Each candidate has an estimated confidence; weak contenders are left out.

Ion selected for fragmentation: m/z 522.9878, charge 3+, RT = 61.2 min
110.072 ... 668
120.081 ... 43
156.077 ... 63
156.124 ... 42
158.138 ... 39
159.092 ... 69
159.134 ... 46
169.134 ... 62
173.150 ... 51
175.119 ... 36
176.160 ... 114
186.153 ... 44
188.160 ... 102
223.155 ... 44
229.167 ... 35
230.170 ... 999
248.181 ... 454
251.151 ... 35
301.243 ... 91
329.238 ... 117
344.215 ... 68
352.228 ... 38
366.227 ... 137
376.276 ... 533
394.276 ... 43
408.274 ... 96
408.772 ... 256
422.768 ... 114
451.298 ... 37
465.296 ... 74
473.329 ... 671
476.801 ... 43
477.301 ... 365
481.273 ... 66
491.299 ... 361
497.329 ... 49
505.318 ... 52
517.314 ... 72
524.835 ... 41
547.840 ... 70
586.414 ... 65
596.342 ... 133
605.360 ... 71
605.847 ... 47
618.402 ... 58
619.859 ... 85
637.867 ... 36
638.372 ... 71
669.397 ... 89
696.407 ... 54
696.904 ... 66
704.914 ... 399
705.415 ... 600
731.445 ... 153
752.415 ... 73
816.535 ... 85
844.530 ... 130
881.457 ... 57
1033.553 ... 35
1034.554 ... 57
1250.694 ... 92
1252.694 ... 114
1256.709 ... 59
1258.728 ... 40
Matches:
1) (tmt)-VK(tmt)ENFDK(tmt) | near certain
Precursor mass error: +1.9 ppm | Matched intensity: 31% | Bond coverage: 6 of 6 | Precursor neutral mass: 1565.942 Da | Stretches of unproven order: none
Interpreted peaks:
  120.081 immonium F
  230.170 tag ion
  301.243 a1
  329.238 b1
  376.276 y1
  408.274 b3 2+
  465.296 b4 2+
  491.299 y2
  517.314 p-NH3 3+
  596.342 b6 2+
  619.859 y6 2+
  638.372 y3
  752.415 y4
  881.457 y5

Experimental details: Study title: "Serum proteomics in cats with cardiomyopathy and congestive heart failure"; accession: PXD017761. Species: Felis catus. Recorded for this sample: material: serum. The proteins had been digested by trypsin. Spectra were acquired on Q Exactive.